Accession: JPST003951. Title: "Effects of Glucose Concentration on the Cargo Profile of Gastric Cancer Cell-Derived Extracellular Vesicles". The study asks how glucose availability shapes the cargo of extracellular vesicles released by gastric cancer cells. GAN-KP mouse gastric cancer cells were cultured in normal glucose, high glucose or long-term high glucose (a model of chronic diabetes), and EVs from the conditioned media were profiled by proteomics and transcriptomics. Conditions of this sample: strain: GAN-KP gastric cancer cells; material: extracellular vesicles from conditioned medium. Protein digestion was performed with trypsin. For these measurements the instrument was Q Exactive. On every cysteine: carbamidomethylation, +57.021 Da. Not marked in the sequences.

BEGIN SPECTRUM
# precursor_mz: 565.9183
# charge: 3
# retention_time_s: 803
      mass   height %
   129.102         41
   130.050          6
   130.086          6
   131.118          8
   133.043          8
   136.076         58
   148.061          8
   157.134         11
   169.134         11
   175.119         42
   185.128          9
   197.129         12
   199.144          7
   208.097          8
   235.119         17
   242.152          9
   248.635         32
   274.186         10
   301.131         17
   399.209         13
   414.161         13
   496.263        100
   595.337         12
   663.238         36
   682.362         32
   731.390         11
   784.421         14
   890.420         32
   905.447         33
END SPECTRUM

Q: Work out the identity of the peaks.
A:
y1 +R: 175.12
y3 +HS: 399.21
y4 +P: 496.26
y4++: 248.64
y5 +V: 595.34
y6 +S: 682.36
b2 +HY: 301.13
b5 +MAC: 663.24
b3-H2O: 414.16
internal-VP-CO: 169.13
internal-VP: 197.13
internal-PH: 235.12
Imm-C(cam): 133.04
Imm-Y: 136.08

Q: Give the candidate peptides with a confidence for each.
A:
* HYMACYSTSVPHSR | 99%

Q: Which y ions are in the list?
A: y1, y3, y4, y5 and y6.

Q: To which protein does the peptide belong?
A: Claudin-6 (Cldn6, Q9Z262), residues 195 to 208.

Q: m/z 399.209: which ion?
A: The ion y3 gives the peak at m/z 399.209; it corresponds to the last 3 residues (HSR), charge 1+.